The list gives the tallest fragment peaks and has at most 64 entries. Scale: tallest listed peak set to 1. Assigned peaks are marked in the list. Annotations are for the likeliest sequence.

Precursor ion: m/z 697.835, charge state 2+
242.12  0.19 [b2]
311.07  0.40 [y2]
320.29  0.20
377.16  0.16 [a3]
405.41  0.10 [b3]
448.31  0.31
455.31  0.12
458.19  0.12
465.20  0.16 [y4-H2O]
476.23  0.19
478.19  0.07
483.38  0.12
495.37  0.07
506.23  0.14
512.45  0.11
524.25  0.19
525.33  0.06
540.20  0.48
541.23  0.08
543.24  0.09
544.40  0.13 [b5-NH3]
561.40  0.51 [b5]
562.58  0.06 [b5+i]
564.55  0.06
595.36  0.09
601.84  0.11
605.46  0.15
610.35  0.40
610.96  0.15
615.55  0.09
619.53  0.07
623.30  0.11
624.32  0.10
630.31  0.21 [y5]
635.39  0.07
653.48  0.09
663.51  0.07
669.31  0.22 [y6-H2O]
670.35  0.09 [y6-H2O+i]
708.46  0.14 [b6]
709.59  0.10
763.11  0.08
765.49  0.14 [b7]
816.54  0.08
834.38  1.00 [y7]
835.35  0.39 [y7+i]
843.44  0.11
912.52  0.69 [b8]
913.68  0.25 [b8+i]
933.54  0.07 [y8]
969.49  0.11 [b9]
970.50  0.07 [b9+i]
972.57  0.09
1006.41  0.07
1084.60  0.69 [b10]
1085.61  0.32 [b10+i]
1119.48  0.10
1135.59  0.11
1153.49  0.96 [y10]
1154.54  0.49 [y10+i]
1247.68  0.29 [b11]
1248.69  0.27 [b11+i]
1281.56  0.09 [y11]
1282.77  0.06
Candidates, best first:
1) LKYGVFGFGDYE | 99%
Formula: C68H91N13O19
Theoretical neutral mass: 1393.6554 Da
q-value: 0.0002
From protein: Sulfite reductase [NADPH] subunit beta (sir1, Q1K9C2)
Residues: 809-820
Order taken from the database: none

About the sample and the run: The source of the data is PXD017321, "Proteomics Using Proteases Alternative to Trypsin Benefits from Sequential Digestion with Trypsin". Source organism: Schizosaccharomyces pombe OY26. Experimental condition: strain: oy26; material: whole cell lysate; extract: in-gel digest with GluC. The sample was digested using Glu-C. Spectra were recorded on LTQ Orbitrap Elite using CID fragmentation. Fragment masses are of low resolution, good to about 0.5 m/z.